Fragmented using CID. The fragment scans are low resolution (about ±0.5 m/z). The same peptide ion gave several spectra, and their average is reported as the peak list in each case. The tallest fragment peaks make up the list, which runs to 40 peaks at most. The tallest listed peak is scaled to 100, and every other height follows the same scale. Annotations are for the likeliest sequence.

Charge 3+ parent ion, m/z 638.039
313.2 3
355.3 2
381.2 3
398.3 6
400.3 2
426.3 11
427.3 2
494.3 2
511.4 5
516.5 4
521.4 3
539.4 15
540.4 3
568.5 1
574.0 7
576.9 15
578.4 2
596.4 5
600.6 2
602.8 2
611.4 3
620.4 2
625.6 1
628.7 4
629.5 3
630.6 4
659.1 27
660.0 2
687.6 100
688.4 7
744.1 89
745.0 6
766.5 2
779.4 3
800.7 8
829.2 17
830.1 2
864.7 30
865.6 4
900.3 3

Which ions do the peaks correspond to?
ion	m/z
y13²⁺	687.6
y14²⁺	744.1
y17²⁺	864.7
y12²⁺	659.1
y16²⁺	829.2
b6	539.4
y17³⁺	576.9
b5	426.3
y15²⁺	800.7
y10²⁺	574.0
b7	596.4
y9²⁺	516.5
y11²⁺	630.6
b6 iso1	540.4
b6-H2O	521.4
y18²⁺	900.3
b4	313.2
y4	400.3
b7-H2O	578.4
b5 iso1	427.3
b9	766.5

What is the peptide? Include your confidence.
LAAGILGGLDNIYIKPGAR 0.99

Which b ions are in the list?
b4, b5, b6, b7 and b9.

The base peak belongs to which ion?
Ion: y13²⁺. m/z: 687.6. Corresponds to the last 13 residues (GGLDNIYIKPGAR), charge 2+.